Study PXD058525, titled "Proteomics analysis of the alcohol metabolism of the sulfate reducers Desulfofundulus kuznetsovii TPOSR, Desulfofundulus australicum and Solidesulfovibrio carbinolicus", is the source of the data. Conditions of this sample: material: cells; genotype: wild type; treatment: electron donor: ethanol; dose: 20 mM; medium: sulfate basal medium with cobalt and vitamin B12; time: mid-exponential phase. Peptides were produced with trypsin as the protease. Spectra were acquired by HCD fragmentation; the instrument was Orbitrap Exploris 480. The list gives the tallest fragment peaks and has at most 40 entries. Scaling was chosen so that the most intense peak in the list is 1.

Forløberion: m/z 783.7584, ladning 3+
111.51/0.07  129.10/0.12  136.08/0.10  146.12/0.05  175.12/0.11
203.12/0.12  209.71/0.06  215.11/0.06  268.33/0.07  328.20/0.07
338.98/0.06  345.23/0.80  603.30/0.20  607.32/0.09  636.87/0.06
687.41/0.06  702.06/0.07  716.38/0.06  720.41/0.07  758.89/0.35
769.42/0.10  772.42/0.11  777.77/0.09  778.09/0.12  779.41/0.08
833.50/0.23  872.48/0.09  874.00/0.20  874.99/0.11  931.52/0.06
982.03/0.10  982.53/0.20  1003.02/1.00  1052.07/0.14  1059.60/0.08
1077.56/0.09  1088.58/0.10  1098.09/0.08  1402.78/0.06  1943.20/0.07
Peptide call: MVRTDLMGLVREDLIFDLGR (probable)
Mods: none | Elemental formula: C102H173N29O30S2 | Monoisotopic mass: 2348.2345 Da | Mass error: +8.0 ppm | Explained intensity: 67% | Bond coverage: 9 of 19 | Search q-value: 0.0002 | Protein: Adenylyl-sulfate reductase subunit alpha (aprA, A0A4P6HRV0) | Order not fixed by the main ion series: M1-R3, T4-D5, M7-R11, E12-D13, F16-D17, L18-G19
Assigned peaks: b17^2 (1003.02); y3 (345.23); b13^2 (758.89); y7 (833.50); y17^2 13C (982.53); b5 (603.30); y15^2 (874.00); a2 (203.12); p-17^3 (778.09); y1 (175.12); y17^2 (982.03); y5 (607.32); y9 (1077.56); y6 (720.41); y3-17 (328.20); y2-17 (215.11); b6 (716.38)